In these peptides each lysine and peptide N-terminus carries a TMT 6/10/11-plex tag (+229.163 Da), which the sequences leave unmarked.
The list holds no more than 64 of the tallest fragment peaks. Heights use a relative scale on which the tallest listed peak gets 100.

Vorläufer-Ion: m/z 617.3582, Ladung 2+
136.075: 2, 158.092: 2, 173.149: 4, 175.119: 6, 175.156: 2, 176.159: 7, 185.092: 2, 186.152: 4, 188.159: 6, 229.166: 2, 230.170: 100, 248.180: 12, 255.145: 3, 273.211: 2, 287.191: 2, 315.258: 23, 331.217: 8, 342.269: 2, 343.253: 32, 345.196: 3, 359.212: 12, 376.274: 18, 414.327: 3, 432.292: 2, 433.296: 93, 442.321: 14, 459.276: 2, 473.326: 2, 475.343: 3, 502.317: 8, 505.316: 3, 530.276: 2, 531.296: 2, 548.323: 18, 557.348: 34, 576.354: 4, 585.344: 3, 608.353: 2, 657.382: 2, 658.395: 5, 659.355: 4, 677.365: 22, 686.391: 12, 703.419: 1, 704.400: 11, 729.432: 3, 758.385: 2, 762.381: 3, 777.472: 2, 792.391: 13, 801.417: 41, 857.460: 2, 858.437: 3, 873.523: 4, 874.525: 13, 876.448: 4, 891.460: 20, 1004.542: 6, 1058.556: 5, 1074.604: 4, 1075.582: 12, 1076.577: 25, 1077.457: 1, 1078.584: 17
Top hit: IVDEDGK [99%]
Error: +0.0 ppm | Explained intensity: 67% | Backbone bonds with an ion: 6 of 6 | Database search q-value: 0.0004 | Measured neutral mass: 1232.702 Da | Residues whose order the peaks leave open: none
Identified fragments: intact tag (230.170) | a1 (315.258) | b1 (343.253) | y1 (376.274) | a2 (414.327) | y2 (433.296) | b2 (442.321) | y3-NH3 (531.296) | y3 (548.323) | b3 (557.348) | precursor-H2O^2+ (608.353) | a4 (658.395) | y4-H2O (659.355) | y4 (677.365) | b4 (686.391) | y5 (792.391) | b5 (801.417) | b6 (858.437) | y6 (891.460)

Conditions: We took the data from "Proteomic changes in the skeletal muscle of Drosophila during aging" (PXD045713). Sample source (organism): Drosophila melanogaster. Recorded for this sample: run type: fraction series; strain: w1118; material: thorax (skeletal muscle), male; mixed conditions: age 1 week and 8 weeks; fraction: 5. The sample was digested using trypsin. Instrument used: Orbitrap Fusion. Fragmentation used: HCD.